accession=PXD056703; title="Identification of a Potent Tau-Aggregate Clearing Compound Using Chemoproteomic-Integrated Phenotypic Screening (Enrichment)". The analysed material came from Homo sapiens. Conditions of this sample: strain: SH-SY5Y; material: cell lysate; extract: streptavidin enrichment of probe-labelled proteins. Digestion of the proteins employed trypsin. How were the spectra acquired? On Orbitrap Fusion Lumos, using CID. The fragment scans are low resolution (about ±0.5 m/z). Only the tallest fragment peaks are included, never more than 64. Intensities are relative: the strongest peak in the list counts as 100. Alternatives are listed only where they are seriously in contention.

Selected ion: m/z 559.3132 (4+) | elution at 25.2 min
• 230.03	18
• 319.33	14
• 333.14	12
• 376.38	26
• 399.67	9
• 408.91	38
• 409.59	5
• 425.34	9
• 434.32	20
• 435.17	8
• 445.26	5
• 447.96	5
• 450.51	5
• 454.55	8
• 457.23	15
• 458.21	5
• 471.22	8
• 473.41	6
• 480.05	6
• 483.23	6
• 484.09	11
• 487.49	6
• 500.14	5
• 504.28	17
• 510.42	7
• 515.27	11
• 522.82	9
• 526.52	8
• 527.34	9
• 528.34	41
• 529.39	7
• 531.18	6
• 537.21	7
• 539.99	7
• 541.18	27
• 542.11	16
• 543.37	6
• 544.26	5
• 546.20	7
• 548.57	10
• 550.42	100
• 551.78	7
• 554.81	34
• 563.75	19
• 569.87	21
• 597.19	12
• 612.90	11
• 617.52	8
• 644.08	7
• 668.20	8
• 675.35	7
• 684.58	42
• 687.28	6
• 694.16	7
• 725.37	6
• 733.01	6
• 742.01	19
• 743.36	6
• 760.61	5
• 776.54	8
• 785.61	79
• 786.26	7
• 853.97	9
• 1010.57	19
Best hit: K(tmt)VAHSDK(tmt)PGSTSTASFR (95%)
Elemental formula: C91[13C]8H162N26[15N]2O30 | Monoisotopic mass: 2233.2221 Da | Error: +0.7 ppm | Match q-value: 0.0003 | Source protein: Vesicle-associated membrane protein-associated protein A (VAPA, Q9P0L0) | Location: 205-221 | Protein's organism: Homo sapiens | Observed mass: 2233.224 Da
What each peak is: y3 = 408.91, y4 = 480.05, y6 = 668.20, y10 = 1010.57, y11++ = 684.58, y12++ = 742.01, y13++ = 785.61, y14++ = 853.97, y14+++ = 569.87, b3 = 528.34, b4++ = 333.14, b6++ = 434.32, b7++ = 612.90, y13-H2O++ = 776.54, b2 or y9++ = 457.23, precursor-H2O++++ = 554.81, b3 13C = 529.39